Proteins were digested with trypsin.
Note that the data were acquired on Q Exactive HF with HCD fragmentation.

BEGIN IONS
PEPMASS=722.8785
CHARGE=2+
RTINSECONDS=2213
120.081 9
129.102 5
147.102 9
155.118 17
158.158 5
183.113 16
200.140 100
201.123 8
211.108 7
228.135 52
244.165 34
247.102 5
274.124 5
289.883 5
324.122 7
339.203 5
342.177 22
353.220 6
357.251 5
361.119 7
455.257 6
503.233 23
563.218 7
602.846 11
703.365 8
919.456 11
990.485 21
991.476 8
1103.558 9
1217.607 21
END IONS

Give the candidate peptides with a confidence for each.
NINLATTNMDIPK (very strong, 99%)

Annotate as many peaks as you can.
200.140 -> a2, 228.135 -> b2, 244.165 -> y2, 342.177 -> b3, 990.485 -> y9, 1217.607 -> y11, 919.456 -> y8, 1103.558 -> y10, 361.119 -> internal NMD, 211.108 -> b2-NH3, 455.257 -> b4, 357.251 -> y3, 129.102 -> y1-H2O